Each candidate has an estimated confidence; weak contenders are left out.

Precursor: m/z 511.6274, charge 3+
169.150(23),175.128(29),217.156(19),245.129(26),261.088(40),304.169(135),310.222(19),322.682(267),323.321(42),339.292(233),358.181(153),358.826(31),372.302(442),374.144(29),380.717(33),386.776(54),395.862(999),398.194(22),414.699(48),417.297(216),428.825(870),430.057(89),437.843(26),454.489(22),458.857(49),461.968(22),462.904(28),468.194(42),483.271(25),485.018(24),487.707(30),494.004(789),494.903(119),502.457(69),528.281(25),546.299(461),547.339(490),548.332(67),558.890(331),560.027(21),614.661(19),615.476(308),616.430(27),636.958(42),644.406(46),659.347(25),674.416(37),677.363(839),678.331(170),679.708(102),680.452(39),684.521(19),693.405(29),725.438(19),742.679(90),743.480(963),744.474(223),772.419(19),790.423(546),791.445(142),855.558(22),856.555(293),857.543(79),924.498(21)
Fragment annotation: y1 = 175.128 | y2 = 304.169 | y4 = 546.299 | y5 = 677.363 | y6 = 790.423 | b2 = 547.339 | b3 = 644.406 | b4 = 743.480 | b5 = 856.555 | y4-H2O = 528.281 | y5-H2O = 659.347 | y6-H2O = 772.419 | a3 = 616.430 | internal PVI = 310.222 | b4 M+1 = 744.474
Proposed sequence: [+304.2071]-LEPVIMELER
How sure: very high, 99%
Alternative assignments: none close
Mods: a TMTpro tag on the N-terminus | Calculated mass: 1531.8605 Da | Error: -0.1 ppm | Share of listed intensity explained: 39% | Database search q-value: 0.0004 | Residues whose order the peaks leave open: L1-E2, E7-L8

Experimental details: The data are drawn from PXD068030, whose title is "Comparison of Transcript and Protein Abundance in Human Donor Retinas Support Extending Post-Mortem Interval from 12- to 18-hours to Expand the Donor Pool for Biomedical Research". Biological source: Homo sapiens. The sample: material: retina (macular punch inferior to fovea); mixed in multiplex: post-mortem interval 12 h and 18 h, 7 donors; fraction: high pH fraction 22% acetonitrile. The protease here was trypsin. The peptide ions were fragmented by CID; the mass spectrometer was Orbitrap Eclipse.